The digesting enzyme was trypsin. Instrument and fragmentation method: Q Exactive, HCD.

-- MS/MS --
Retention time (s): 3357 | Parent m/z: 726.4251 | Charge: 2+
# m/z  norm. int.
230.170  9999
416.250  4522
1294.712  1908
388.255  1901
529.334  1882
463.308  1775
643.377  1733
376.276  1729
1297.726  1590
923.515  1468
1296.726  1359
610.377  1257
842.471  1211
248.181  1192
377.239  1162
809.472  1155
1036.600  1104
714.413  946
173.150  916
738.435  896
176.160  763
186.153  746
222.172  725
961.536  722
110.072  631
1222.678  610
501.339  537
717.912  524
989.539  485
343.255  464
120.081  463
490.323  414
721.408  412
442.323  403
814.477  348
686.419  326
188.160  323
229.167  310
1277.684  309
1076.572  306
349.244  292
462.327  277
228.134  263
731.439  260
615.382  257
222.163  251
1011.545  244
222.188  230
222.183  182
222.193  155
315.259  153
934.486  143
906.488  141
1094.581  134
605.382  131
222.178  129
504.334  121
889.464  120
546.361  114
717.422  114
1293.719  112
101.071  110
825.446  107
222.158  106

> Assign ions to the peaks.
{"y1 +K[+229.1629]": 376.28, "y2 +S": 463.31, "y3 +F": 610.38, "y4 +Q": 738.44, "y5 +A": 809.47, "y6 +N": 923.52, "y7 +I": 1036.60, "b1 +[+229.1629]-W": 416.25, "b2 +I": 529.33, "b3 +N": 643.38, "b4 +A": 714.41, "b5 +Q": 842.47, "b6 +F": 989.54, "b7 +S": 1076.57, "y4-NH3": 721.41, "y6-NH3": 906.49, "b5-NH3": 825.45, "a1": 388.26, "a2": 501.34, "a3": 615.38, "a4": 686.42, "a5": 814.48, "precursor-H2O^2": 717.42, "precursor-NH3^2": 717.91, "int. IN": 228.13, "Imm-Q": 101.07, "Imm-F": 120.08, "cleaved tag": 230.17}

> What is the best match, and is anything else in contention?
1) [+229.1629]-WINAQFSK[+229.1629]: high, 99%

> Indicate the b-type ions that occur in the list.
b1, b2, b3, b4, b5, b6 and b7.

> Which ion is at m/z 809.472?
You are looking at y5 at m/z 809.472, which corresponds to the last 5 residues (AQFSK), charge 1+.

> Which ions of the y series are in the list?
y1, y2, y3, y4, y5, y6 and y7.